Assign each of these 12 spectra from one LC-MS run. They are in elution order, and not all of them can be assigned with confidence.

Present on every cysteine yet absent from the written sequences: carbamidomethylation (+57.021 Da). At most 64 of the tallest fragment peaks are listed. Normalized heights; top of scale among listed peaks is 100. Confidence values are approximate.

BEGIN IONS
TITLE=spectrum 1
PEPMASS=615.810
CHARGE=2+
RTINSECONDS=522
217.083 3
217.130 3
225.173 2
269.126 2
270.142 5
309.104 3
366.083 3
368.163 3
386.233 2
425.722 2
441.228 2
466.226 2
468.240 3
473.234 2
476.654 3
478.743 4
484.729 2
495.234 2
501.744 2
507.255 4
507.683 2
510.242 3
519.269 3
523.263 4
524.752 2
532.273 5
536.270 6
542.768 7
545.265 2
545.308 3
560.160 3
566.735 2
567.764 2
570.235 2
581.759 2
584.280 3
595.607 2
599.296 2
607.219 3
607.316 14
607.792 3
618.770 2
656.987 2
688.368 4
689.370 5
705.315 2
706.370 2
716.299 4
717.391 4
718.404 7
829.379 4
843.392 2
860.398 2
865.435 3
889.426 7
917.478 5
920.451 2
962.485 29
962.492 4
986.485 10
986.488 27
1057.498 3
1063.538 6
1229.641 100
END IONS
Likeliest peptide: MIPSNPQTQSK
Certainty: possible
Precursor neutral mass: 1229.605 Da
Ion assignments: y6 688.368; y8 889.426; y9 986.488

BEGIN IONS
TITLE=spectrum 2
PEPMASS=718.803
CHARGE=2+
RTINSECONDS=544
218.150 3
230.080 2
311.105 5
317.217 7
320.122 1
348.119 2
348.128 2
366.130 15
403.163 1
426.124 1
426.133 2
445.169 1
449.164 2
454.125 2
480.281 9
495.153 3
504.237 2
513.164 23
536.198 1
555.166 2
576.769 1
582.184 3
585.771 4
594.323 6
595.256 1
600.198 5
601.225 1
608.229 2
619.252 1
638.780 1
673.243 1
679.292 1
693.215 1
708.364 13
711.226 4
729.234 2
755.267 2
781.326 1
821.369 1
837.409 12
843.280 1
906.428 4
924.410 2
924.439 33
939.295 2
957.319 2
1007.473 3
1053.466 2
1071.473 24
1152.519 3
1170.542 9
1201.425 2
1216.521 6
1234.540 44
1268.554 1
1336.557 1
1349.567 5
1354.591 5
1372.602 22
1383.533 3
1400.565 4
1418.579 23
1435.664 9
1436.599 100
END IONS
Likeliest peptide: SDYM(+15.99)SENNYVAK
Certainty: confident
Species: Akkermansia muciniphila
Precursor neutral mass: 1435.591 Da
Order taken from the database: A11-K12
Ion assignments: y2 218.150; internal-YM(+15.99) 311.105; y3 317.217; b3-18 348.119; b3 366.130; internal-DYM(+15.99) 426.133; internal-SENN 445.169; b4-64 449.164; y4 480.281; b4-18 495.153; b4 513.164; b5-64 536.198; b5-18 582.184; y5 594.323; b5 600.198; y6 708.364; b6-18 711.226; b6 729.234; y7 837.409; b7 843.280; y8-18 906.428; y8 924.439; b8 957.319; y9-64 1007.473; y9-18 1053.466; y9 1071.473; y10-64 1170.542; y10-18 1216.521; y10 1234.540; y11 1349.567; prec 1436.599

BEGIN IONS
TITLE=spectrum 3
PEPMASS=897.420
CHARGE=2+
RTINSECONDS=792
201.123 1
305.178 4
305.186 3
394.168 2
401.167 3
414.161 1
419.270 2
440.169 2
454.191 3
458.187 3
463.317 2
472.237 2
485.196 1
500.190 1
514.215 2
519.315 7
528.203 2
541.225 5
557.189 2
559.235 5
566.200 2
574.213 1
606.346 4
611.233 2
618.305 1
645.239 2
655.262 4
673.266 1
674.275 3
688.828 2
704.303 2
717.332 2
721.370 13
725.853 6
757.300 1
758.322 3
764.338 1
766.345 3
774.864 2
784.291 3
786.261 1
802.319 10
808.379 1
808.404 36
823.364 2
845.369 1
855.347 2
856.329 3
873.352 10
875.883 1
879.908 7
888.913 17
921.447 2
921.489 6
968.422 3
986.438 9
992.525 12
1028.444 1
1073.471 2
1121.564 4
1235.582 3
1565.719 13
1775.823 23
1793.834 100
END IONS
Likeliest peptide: not identified
Precursor neutral mass: 1792.825 Da
Several fragments fit a peptide of similar m/z: DLDGGTNEALSNSTLSAK [z=2] - b4 401.167; b5 458.187; y5 519.315; b6 559.235; y6 606.346; b8 802.319; b10 986.438; b11 1073.471

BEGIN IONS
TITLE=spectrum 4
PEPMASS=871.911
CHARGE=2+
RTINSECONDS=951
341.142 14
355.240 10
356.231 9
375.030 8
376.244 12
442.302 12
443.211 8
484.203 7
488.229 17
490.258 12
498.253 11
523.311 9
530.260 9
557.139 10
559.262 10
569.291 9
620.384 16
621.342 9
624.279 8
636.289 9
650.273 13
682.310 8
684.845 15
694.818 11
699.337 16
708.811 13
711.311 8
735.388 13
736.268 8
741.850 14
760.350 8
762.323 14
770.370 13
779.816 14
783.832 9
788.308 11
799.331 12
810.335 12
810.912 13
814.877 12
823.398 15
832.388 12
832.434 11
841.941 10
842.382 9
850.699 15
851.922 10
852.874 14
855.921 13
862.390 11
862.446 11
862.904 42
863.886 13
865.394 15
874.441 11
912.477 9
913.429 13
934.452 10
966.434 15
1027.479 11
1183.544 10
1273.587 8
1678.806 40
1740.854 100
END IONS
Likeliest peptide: not identified
Precursor neutral mass: 1741.807 Da

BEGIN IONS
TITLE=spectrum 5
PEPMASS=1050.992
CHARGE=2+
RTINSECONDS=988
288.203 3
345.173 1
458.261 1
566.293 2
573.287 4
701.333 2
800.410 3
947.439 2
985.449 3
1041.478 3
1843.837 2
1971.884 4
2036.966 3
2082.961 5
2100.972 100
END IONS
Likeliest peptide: unidentified
Precursor neutral mass: 2099.969 Da

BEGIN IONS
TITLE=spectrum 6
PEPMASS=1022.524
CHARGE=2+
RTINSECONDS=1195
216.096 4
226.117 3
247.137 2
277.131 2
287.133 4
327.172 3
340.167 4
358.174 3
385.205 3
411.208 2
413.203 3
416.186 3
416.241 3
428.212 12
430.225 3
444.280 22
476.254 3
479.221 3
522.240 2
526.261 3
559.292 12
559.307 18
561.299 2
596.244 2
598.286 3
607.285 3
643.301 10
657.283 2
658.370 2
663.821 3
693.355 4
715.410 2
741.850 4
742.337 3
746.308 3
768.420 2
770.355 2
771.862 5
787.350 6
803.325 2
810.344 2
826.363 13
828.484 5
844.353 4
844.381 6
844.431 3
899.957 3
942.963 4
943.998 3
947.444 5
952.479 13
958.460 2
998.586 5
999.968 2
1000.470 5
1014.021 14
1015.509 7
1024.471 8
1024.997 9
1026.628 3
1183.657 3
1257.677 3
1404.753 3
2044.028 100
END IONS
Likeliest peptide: unknown
Precursor neutral mass: 2043.033 Da

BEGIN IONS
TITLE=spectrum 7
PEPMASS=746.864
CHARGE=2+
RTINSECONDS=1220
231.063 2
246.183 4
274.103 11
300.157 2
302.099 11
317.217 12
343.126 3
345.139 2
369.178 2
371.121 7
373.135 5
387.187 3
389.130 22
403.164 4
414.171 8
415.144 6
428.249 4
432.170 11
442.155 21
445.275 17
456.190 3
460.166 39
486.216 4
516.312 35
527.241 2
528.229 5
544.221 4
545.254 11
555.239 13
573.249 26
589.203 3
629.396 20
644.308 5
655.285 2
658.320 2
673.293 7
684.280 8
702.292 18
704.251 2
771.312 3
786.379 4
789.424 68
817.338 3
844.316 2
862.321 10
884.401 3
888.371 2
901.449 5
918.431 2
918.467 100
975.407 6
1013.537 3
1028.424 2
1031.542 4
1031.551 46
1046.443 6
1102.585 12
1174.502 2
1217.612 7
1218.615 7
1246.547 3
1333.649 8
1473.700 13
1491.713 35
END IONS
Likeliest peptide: no peptide assigned
Precursor neutral mass: 1491.713 Da
Several fragments fit a peptide of similar m/z: SADDALECIAQAVK [z=2] - y2 246.183; b3 274.103; y3 317.217; b4 389.130; y4 445.275; b5 460.166; y5 516.312; b6 573.249; y6 629.396; b7 702.292; y7 789.424; b8 862.321; y8 918.467; b9 975.407; y9 1031.551; b10 1046.443; y10 1102.585; b11 1174.502; y11 1217.612

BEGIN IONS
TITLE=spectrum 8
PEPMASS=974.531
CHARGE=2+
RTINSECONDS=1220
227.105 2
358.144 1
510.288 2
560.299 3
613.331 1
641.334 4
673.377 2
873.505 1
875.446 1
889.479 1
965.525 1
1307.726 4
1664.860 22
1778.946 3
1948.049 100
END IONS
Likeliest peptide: AVLPEMPHSIISIGGTTPK
Certainty: probable
Species: Akkermansia muciniphila
Precursor neutral mass: 1947.047 Da
Order taken from the database: A1-V2, P4-E5, P7-H8, S9-I10, I11-S12, G14-K19
Ion assignments: internal-PEM 358.144; b5 510.288; y6 560.299; a6 613.331; b6 641.334; y7 673.377; y9 873.505; b8 875.446; y17(2+) 889.479; prec-18(2+) 965.525; y13 1307.726; y16 1664.860; prec 1948.049

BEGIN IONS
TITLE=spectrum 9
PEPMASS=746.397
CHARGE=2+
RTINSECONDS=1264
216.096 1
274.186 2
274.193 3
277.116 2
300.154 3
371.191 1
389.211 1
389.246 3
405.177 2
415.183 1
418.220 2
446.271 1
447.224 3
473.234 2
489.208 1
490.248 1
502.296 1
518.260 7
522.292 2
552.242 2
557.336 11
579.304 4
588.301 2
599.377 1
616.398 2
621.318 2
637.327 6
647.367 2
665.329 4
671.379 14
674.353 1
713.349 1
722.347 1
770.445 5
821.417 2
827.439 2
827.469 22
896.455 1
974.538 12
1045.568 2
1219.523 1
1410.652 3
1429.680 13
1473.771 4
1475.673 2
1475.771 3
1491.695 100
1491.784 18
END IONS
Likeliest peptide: no peptide assigned
Precursor neutral mass: 1490.779 Da

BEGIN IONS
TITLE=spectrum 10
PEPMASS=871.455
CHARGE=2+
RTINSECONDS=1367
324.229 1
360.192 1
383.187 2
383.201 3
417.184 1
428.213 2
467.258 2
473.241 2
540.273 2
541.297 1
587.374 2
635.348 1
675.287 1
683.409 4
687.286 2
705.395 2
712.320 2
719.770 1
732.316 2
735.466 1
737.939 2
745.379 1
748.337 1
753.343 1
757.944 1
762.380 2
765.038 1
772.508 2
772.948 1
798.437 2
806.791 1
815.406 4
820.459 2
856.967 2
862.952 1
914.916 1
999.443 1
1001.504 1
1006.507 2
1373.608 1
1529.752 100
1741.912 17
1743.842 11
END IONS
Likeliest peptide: no confident match
Precursor neutral mass: 1740.895 Da

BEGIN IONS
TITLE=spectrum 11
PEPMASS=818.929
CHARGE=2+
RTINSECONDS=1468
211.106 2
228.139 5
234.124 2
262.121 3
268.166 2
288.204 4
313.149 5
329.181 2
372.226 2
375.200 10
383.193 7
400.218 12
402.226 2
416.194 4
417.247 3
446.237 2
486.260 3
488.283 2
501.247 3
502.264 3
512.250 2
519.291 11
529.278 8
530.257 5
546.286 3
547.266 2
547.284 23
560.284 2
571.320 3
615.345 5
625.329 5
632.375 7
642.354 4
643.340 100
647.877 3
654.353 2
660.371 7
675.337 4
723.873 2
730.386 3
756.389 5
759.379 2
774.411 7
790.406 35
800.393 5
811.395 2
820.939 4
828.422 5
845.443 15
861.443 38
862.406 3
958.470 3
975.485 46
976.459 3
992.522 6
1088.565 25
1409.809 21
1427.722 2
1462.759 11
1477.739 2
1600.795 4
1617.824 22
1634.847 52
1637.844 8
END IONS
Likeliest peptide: none found
Precursor neutral mass: 1635.843 Da
Several fragments fit a peptide of similar m/z: ATLNFLNAFPEEIR [z=2] - y2 288.204; b4 400.218; y3 417.247; y4 546.286; b5 547.284; y5 643.340; b6 660.371; b7 774.411; y6 790.406; y7 861.443; y8 975.485; b9 992.522; y12 1462.759

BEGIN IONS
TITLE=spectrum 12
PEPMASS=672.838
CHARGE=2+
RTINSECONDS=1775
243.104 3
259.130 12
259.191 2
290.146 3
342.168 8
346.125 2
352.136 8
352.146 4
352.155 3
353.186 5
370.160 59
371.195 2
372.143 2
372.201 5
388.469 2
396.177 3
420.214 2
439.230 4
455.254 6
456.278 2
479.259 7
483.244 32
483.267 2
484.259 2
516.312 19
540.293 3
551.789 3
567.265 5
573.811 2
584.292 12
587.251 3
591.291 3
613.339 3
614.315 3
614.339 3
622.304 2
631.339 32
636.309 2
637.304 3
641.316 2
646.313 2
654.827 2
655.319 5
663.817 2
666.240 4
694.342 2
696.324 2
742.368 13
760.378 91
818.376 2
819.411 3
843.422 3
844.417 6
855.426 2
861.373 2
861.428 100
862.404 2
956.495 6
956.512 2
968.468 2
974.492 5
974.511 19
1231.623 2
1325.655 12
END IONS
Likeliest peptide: no confident match
Precursor neutral mass: 1343.661 Da

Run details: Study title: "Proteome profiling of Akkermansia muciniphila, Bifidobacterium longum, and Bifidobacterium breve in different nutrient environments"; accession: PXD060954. Taxon: Akkermansia muciniphila ATCC BAA-835. Conditions of this sample: strain: ATCC BAA-835; treatment: monoculture; medium: BHI base medium; material: cell pellet; time: 24 h. Proteins were cut into peptides with trypsin. Run on timsTOF Pro.